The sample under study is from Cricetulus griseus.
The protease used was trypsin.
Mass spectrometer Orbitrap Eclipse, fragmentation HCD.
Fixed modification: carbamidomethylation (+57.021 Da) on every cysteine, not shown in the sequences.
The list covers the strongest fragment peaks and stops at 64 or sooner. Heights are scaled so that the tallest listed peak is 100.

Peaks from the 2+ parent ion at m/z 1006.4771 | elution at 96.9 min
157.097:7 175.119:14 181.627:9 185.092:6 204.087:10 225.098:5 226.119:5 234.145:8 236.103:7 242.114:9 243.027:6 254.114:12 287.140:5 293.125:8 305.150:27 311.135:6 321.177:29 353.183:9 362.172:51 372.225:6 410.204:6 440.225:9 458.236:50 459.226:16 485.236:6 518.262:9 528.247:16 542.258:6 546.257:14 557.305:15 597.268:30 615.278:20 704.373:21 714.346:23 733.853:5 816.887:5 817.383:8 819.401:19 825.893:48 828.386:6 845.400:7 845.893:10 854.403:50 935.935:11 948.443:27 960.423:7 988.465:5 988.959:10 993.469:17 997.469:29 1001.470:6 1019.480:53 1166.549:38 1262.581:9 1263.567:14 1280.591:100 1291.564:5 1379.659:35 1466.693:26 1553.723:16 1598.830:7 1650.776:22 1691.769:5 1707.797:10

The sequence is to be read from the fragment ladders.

The 2+ precursor ion, m/z 1006.4771, has neutral mass 2010.940 Da.

y series (read from the C-terminus; start 19.018, water plus a proton):
y2 234.145: +215.127 = tentatively K + S, order unknown
y3 321.177: +87.032 = S
y4 458.236: +137.059 = H
y5 557.305: +99.069 = V
y6 704.373: +147.068 = F
y7 819.401: +115.028 = D
y8 948.443: +129.042 = E
y9 1019.480: +71.037 = A
y10 1166.549: +147.069 = F
y11 1280.591: +114.042 = N
y12 1379.659: +99.068 = V
y13 1466.693: +87.034 = S
y14 1553.723: +87.030 = S
y15 1650.776: +97.053 = P
y16 1707.797: +57.021 = G
MH+ exceeds the last y ion by 304.15, corresponding to a gap that this step does not resolve

The b ions, taken from the N-terminus, build up from a proton (1.007):
b? 305.150: +304.143 = a gap that this step does not resolve
b? 362.172: +57.022 = G
b? 459.226: +97.054 = P
b? 546.257: +87.031 = S
b? 993.469: +447.212 = a gap that this step does not resolve
b? 1691.769: +698.300 = a gap that this step does not resolve
Difference between MH+ less water and the last b ion: 302.17 = a gap that this step does not resolve

Sequence with mass gaps: [304.143 Da]GPSSVNFAEDFVHS[215.127 Da].

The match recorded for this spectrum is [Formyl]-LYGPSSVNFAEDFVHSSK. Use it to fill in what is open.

304.143: [Formyl]-LY, 304.142 by calculation
215.127: SK, 215.127 by calculation
Total: 2010.932 Da calculated, 2010.940 Da from the precursor.

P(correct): 85%
Fragment assignments: internal-PS-CO 157.097, internal-PS 185.092, internal-HS 225.098, y2 234.145, internal-GPS 242.114, b2-H2O 287.140, b2 305.150, y3 321.177, b3 362.172, y4-H2O 440.225, y4 458.236, b4 459.226, internal-PSSVN 485.236, a5 518.262, b5-H2O 528.247, b5 546.257, y5 557.305, b6-H2O 615.278, y6 704.373, b7-H2O 714.346, y13^2+ 733.853, y15-H2O^2+ 816.887, y15-NH3^2+ 817.383, y7 819.401, y15^2+ 825.893, b8-H2O 828.386, y16-H2O^2+ 845.400, y16-NH3^2+ 845.893, y16^2+ 854.403, y17^2+ 935.935, y8 948.443, b9 993.469, precursor-H2O^2+ 997.469, y9-H2O 1001.470, y9 1019.480, y10 1166.549, y11-H2O 1262.581, y11-NH3 1263.567, y11 1280.591, y12 1379.659, y13 1466.693, y14 1553.723, y15 1650.776, b15 1691.769, y16 1707.797